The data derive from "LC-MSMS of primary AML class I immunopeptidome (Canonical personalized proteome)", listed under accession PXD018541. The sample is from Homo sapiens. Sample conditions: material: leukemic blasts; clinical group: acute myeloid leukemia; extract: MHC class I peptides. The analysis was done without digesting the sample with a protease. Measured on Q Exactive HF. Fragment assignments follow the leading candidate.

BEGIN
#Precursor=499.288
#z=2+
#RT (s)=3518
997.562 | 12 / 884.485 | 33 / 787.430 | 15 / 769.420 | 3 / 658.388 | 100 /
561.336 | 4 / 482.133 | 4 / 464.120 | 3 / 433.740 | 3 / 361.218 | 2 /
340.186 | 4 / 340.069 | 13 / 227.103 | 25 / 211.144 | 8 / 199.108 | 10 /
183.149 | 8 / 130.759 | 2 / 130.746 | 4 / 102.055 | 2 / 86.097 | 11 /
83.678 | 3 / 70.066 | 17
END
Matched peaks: y6 at 658.388; y8 at 884.485; internal-PE at 227.103; imm(P) at 70.066; y7 at 787.430; prec at 997.562; imm(L/I) at 86.097; internal-PE-CO at 199.108; b2 at 211.144; a2 at 183.149; b3 at 340.186; y5 at 561.336; y8-H2O 2+ at 433.740; y7-H2O at 769.420; imm(E) at 102.055; y3 at 361.218
Rank 1: LPEPSIRSV
Conf.: 0.99
Other contenders: none close
Modified residues: none | Elemental formula: C44H76N12O14 | Bonds covered: 5 of 8 | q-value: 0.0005 | Precursor neutral mass: 996.561 Da